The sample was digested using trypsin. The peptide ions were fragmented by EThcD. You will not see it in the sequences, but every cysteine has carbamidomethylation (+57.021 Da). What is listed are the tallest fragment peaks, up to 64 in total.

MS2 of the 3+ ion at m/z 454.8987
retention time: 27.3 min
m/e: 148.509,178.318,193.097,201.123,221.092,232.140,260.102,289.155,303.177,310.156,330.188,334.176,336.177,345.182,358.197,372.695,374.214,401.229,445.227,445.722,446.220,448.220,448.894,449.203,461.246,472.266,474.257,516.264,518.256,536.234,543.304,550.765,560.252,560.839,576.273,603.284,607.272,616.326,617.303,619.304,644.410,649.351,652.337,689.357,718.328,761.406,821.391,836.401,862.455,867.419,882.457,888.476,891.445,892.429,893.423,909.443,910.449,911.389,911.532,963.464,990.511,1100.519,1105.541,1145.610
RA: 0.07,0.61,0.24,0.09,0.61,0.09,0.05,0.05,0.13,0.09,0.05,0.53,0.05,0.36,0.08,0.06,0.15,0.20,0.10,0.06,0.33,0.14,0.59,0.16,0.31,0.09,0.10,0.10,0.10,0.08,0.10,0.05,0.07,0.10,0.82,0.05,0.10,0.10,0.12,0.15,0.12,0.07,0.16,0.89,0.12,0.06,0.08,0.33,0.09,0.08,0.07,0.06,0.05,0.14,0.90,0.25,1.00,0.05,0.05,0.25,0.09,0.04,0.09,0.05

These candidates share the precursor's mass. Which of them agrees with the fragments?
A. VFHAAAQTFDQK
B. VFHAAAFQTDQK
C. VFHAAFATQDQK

Choice C, VFHAAFATQDQK.

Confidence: 0.99
Annotated peaks:
m/z 518.256: y4
m/z 619.304: y5
m/z 310.156: y5(2+)
m/z 603.284: z5
m/z 821.391: z7
m/z 892.429: z8
m/z 963.464: z9
m/z 1100.519: z10
m/z 550.765: z10(2+)
m/z 372.695: b7(2+)
m/z 401.229: c3
m/z 472.266: c4
m/z 543.304: c5
m/z 761.406: c7
m/z 862.455: c8
m/z 990.511: c9
m/z 1105.541: c10
m/z 617.303: c11(2+)
m/z 445.722: y8-18(2+)
m/z 448.894: prec-18(3+)
m/z 448.220: int FATQ